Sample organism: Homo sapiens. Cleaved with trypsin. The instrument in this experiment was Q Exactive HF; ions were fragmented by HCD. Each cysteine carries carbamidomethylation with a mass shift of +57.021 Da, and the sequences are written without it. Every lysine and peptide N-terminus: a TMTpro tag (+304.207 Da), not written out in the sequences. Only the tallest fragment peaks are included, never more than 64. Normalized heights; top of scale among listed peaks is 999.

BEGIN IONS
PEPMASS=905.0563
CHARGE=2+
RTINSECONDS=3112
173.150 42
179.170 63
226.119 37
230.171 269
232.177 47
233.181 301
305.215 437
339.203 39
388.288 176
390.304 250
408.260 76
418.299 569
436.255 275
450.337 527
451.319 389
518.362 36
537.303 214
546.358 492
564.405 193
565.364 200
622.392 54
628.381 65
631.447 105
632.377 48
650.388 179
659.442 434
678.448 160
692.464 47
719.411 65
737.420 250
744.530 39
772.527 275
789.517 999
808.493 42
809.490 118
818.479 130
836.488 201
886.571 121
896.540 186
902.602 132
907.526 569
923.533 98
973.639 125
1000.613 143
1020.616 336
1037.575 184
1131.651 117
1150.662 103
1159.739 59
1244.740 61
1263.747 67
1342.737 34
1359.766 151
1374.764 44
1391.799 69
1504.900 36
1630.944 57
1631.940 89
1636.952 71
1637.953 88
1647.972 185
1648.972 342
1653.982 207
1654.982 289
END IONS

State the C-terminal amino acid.
K, lysine.

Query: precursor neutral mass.
Neutral mass: 1808.098 Da; formula: (m/z − 1.00728) × 2.

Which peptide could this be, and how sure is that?
MTISVALPQLK - probable, 90%

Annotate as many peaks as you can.
tag ion (305.215); int. LPQ (339.203); a1 (408.260); b1 (436.255); y1 (451.319); b2 (537.303); y2 (564.405); a3 (622.392); b3-H2O (632.377); b3 (650.388); y3 (692.464); b4-H2O (719.411); b4 (737.420); y4 (789.517); a5 (808.493); b5-H2O (818.479); b5 (836.488); y5 (902.602); b6 (907.526); y6 (973.639); b7 (1020.616); y8 (1159.739)